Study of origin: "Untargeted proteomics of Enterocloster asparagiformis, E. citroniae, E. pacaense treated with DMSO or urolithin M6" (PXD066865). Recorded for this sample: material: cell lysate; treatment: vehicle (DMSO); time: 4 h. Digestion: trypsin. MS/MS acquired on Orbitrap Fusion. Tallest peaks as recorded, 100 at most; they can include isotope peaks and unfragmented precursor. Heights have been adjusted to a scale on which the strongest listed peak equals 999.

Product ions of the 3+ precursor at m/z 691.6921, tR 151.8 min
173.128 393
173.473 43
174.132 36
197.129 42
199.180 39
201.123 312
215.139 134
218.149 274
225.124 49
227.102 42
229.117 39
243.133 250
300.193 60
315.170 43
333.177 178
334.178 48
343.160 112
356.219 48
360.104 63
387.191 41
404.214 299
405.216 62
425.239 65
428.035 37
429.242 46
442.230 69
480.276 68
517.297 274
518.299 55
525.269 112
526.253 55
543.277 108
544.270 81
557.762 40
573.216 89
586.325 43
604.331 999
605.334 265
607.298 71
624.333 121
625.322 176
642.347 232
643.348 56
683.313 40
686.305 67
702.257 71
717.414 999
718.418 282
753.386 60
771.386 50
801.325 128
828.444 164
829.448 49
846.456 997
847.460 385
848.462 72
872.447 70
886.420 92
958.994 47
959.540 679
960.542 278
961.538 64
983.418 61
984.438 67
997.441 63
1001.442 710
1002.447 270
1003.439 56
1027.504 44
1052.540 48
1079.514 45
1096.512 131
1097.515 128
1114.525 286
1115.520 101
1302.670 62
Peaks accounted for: 218.15 is y2 +AK, 333.18 is y3 +D, 404.21 is y4 +A, 517.30 is y5 +L, 604.33 is y6 +S, 717.41 is y7 +I, 846.46 is y8 +E, 959.54 is y9 +L, 480.28 is y9²⁺, 1302.67 is y12 +DDI, 201.12 is b2 +TV, 300.19 is b3 +V, 543.28 is b5 +EN, 642.35 is b6 +V, 771.39 is b7 +E, 886.42 is b8 +D, 1001.44 is b9 +D, 1114.53 is b10 +I, 315.17 is y3-H2O, 387.19 is y4-NH3, 586.33 is y6-H2O, 828.44 is y8-H2O, 525.27 is b5-H2O, 526.25 is b5-NH3, 624.33 is b6-H2O, 625.32 is b6-NH3, 753.39 is b7-H2O, 1096.51 is b10-H2O, 173.13 is a2, 215.14 is int LE-CO, 225.12 is int LE-H2O, 229.12 is int VE, 243.13 is int LE, 343.16 is int VEN, 356.22 is int ILE, 360.10 is int EDD, 442.23 is int VVEN, 174.13 is a2 M+1, 334.18 is y3 M+1, 405.22 is y4 M+1, 518.30 is y5 M+1, 605.33 is y6 M+1, 643.35 is b6 M+1, 718.42 is y7 M+1, 829.45 is y8-H2O M+1, 847.46 is y8 M+1, 848.46 is y8 M+2, 960.54 is y9 M+1, 961.54 is y9 M+2, 1002.45 is b9 M+1, 1097.52 is b10-H2O M+1, 1115.52 is b10 M+1
What it could be:
- TVVENVEDDILEISLADAK (prob. 0.99)
Mods: none
Monoisotopic mass: 2072.0525 Da
Share of listed intensity explained: 89%
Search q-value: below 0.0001
Source protein: Transcription termination/antitermination protein NusA (nusA, A0A3E2VD11)
Position in protein: 63-81